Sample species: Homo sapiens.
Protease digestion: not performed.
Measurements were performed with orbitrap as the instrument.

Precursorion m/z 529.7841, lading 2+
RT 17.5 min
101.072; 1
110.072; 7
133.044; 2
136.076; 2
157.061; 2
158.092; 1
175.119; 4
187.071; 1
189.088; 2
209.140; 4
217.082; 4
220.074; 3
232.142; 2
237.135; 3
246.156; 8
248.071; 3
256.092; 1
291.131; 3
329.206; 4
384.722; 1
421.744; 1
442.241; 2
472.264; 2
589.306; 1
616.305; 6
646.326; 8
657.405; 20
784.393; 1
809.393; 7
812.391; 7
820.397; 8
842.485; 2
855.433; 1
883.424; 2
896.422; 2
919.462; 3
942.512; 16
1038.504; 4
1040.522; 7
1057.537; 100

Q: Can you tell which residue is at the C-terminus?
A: Residue: arginine (R).

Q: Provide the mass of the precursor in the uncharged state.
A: The neutral mass is 1057.554 Da, from (m/z − 1.00728) × 2.

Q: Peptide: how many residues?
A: 10 residues.

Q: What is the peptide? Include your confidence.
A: DTGQPTKVGR
How sure: 99%

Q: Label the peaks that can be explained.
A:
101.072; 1 Imm-Q
110.072; 7 unknown
133.044; 2 unknown
136.076; 2 unknown
157.061; 2 unknown
158.092; 1 y1-17
175.119; 4 y1
187.071; 1 unknown
189.088; 2 a2
209.140; 4 unknown
217.082; 4 b2
220.074; 3 unknown
232.142; 2 y2
237.135; 3 unknown
246.156; 8 unknown
248.071; 3 unknown
256.092; 1 b3-18
291.131; 3 unknown
329.206; 4 y6^2
384.722; 1 y7-17^2
421.744; 1 y8^2
442.241; 2 unknown
472.264; 2 unknown
589.306; 1 unknown
616.305; 6 unknown
646.326; 8 unknown
657.405; 20 y6
784.393; 1 unknown
809.393; 7 unknown
812.391; 7 unknown
820.397; 8 unknown
842.485; 2 y8
855.433; 1 unknown
883.424; 2 unknown
896.422; 2 unknown
919.462; 3 unknown
942.512; 16 unknown
1038.504; 4 unknown
1040.522; 7 unknown
1057.537; 100 unknown

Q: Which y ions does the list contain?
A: y1, y2, y6 and y8.